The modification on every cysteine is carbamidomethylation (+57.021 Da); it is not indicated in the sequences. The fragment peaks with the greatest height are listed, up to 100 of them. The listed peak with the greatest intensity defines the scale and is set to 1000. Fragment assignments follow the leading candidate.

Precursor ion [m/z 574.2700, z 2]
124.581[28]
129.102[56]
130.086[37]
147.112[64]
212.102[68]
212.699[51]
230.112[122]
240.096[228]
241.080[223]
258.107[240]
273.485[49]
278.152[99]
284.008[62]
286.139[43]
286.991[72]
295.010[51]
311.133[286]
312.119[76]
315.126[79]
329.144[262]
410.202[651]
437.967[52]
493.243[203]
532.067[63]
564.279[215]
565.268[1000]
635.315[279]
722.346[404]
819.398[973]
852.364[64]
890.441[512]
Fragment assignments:
y1-H2O	129.102
y1-NH3	130.086
y1	147.112
a2	230.112
b2-H2O	240.096
b2-NH3	241.080
b2	258.107
y2	278.152
b3-H2O	311.133
b3-NH3	312.119
b3	329.144
y8²⁺	410.202
y4	493.243
y5	564.279
p-H2O²⁺	565.268
y6	635.315
y7	722.346
y8	819.398
y9	890.441
Proposed peptides:
  QEAPSAASQMK [probable]
Molecular formula: C46H78N14O18S
Monoisotopic mass: 1146.5339 Da
Mass error: -7.4 ppm
Measured neutral mass: 1146.525 Da
Residues whose order the peaks leave open: Q1-E2, S8-Q9

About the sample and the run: Species of origin: Homo sapiens. Fragmentation | HCD.